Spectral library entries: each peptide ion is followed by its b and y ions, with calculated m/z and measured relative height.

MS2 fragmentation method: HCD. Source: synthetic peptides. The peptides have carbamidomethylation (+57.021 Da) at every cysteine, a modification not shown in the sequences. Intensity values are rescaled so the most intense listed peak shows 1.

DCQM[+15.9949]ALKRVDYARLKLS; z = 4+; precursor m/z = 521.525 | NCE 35
106.050=1.000 [y1+]
219.134=0.277 [y2+]
276.065=0.911 [b2+]
347.229=0.036 [y3+]
404.123=0.103 [b3+]
407.575=0.082 [y10+++]
425.761=0.508 [y7++]
450.273=0.156 [y11+++]
483.274=0.056 [y8++]
487.968=0.262 [y12+++]
511.647=0.576 [y13+++]
532.809=0.043 [y9++]
551.159=0.031 [b4+]
559.776=0.036 [b9++]
560.659=0.934 [y14+++]
603.345=0.813 [y15+++]
610.859=0.129 [y10++]
617.289=0.099 [b10++]
622.322=0.158 [b15+++]
656.689=0.137 [y16+++]
660.017=0.223 [b16+++]
674.907=0.180 [y11++]
731.449=0.209 [y12++]
766.967=0.323 [y13++]
840.485=0.069 [y14++]
850.515=0.101 [y7+]

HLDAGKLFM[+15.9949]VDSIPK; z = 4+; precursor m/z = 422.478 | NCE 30
122.586=0.008 [y2++]
147.113=0.174 [y1+]
219.111=0.009 [b4++]
244.166=1.000 [y2+]
251.150=0.255 [b2+]
311.669=0.010 [b6++]
343.844=0.010 [b9+++]
357.250=0.045 [y3+]
366.177=0.141 [b3+]
368.211=0.088 [b7++]
437.214=0.045 [b4+]
441.745=0.615 [b8++]
444.282=0.174 [y4+]
494.236=0.044 [b5+]
515.263=0.086 [b9++]
533.286=0.015 [y9++]
559.309=0.178 [y5+]
564.797=0.031 [b10++]
622.331=0.106 [b6+]
658.377=0.066 [y6+]
665.827=0.010 [b12++]

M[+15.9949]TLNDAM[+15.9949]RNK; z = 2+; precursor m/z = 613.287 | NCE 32
147.113=0.112 [y1+]
249.090=1.000 [b2+]
362.174=0.127 [b3+]
432.703=0.107 [y7++]
489.245=0.457 [y8++]
539.769=0.157 [y9++]
591.244=0.116 [b5+]
635.329=0.501 [y5+]
750.356=0.174 [y6+]
864.399=0.722 [y7+]
977.483=0.485 [y8+]

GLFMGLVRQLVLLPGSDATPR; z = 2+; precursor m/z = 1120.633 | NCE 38
171.113=0.118 [b2+]
175.119=0.255 [y1+]
272.172=0.394 [y2+]
318.181=0.180 [b3+]
373.219=0.086 [y3+]
444.257=1.000 [y4+]
619.327=0.131 [b6+]
800.390=0.442 [y8+]
913.474=0.166 [y9+]
1026.558=0.177 [y10+]
1125.626=0.198 [y11+]
1214.708=0.157 [b11+]
1238.710=0.131 [y12+]
1327.792=0.248 [b12+]
1366.769=0.167 [y13+]
1440.876=0.288 [b13+]
1797.009=0.219 [b17+]

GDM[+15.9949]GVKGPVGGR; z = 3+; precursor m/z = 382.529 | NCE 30
145.085=0.005 [y3++]
173.056=0.110 [b2+]
175.119=0.114 [y1+]
232.140=0.046 [y2+]
243.145=0.147 [y5++]
271.656=0.028 [y6++]
289.162=1.000 [y3+]
320.091=0.063 [b3+]
335.703=0.346 [y7++]
377.113=0.021 [b4+]
379.679=0.004 [b8++]
385.238=0.043 [y8++]
388.230=0.454 [y4+]
413.748=0.244 [y9++]
476.181=0.024 [b5+]
485.283=0.283 [y5+]
487.266=0.159 [y10++]
542.305=0.836 [y6+]
544.779=0.005 [y11++]
604.276=0.016 [b6+]
661.297=0.060 [b7+]
670.399=0.217 [y7+]
758.350=0.004 [b8+]
769.468=0.009 [y8+]
826.489=0.013 [y9+]